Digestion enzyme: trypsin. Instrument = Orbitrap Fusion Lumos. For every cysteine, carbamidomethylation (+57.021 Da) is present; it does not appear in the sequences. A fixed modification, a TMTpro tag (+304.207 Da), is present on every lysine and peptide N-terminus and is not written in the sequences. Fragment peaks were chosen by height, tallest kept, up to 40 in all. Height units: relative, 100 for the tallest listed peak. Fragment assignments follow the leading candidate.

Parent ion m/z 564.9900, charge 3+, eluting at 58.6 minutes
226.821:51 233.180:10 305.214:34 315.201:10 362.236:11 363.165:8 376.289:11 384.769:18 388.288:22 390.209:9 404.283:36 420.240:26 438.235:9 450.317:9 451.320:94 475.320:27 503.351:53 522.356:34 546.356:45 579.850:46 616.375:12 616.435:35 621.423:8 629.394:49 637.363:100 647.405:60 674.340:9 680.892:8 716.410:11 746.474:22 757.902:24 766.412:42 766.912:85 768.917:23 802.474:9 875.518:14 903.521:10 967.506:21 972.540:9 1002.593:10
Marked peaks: 305.21 intact tag, 390.21 y4+, 420.24 b1+, 579.85 y11++, 616.38 y6+, 637.36 y12++, 674.34 b3-NH3+, 680.89 b10++, 716.41 b11++, 802.47 y8+, 903.52 y9+, 1002.59 y10+
Sequence: DDRVTSVLIGASR - secure
Mods: only the fixed ones
Molecular formula: C65[13C]7H126N20[15N]2O24
Theoretical neutral mass: 1691.9491 Da
Precursor mass error: -0.5 ppm
Matched intensity: 25%
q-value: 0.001
Measured neutral mass: 1691.948 Da
Stretches of unproven order: S6-V7, S12-R13